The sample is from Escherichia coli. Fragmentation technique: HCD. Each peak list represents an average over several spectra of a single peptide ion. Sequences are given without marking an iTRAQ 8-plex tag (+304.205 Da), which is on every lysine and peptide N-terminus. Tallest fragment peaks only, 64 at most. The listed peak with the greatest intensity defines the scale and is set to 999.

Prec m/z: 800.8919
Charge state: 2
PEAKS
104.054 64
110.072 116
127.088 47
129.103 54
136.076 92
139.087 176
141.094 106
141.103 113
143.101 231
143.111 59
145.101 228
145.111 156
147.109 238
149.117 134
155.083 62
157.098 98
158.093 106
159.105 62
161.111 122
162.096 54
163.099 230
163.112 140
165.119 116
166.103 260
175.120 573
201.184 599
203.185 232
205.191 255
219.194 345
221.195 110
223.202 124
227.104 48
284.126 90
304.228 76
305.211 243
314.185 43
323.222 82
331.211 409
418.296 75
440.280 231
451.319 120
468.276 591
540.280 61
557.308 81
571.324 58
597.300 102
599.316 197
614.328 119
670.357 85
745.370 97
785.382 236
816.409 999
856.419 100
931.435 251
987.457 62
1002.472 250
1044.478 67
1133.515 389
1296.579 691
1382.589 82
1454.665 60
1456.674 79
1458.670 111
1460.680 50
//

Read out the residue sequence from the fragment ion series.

The precursor appears at m/z 800.8919 with charge 2+; its neutral mass is 1599.769 Da.

y series, C-terminal end first, starting from the mass of water plus a proton (19.018):
y1 175.120: +156.102 = R
y ion 331.211: +156.091 = maybe R, or G + V; order not shown
y ion 557.308: +226.097 = maybe E + P; order not shown
y ion 614.328: +57.020 = G
y ion 745.370: +131.042 = M
y ion 816.409: +71.039 = A
y ion 931.435: +115.026 = a gap consistent with D
y ion 1002.472: +71.037 = A
y ion 1133.515: +131.043 = M
Going from the last y ion to the whole peptide (MH+): 467.26 = Y with the terminal +304.21

b series | from N-terminus | start H+ (1.007):
b1 468.276: +467.269 = Y with the terminal +304.21
b2 599.316: +131.040 = M
b3 670.357: +71.041 = A
b4 785.382: +115.025 = a gap consistent with D
b5 856.419: +71.037 = A
b6 987.457: +131.038 = M
b7 1044.478: +57.021 = G

Result: YMA[115.025 Da]AMG[226.097 Da][156.091 Da]R, incomplete where a mass is shown.

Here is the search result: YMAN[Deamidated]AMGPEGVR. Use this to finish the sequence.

N[Deamidated] weighs 115.027, for the gap of 115.025.
PE weighs 226.095, for the gap of 226.097.
GV weighs 156.090, for the gap of 156.091.
The whole peptide comes to 1599.769 Da, against 1599.769 measured.

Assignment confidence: 0.99
Marked peaks: M immonium = 104.054 | internal GP-CO = 127.088 | internal GV-CO = 129.103 | Y immonium = 136.076 | internal GP = 155.083 | internal GV = 157.098 | y1-NH3 = 158.093 | y1 = 175.120 | internal PE = 227.104 | internal GPE = 284.126 | intact tag = 305.211 | y3-NH3 = 314.185 | y3 = 331.211 | a1 = 440.280 | b1 = 468.276 | y5-NH3 = 540.280 | y5 = 557.308 | a2 = 571.324 | y6-NH3 = 597.300 | b2 = 599.316 | y6 = 614.328 | b3 = 670.357 | y7 = 745.370 | b4 = 785.382 | y8 = 816.409 | b5 = 856.419 | y9 = 931.435 | b6 = 987.457 | y10 = 1002.472 | b7 = 1044.478 | y11 = 1133.515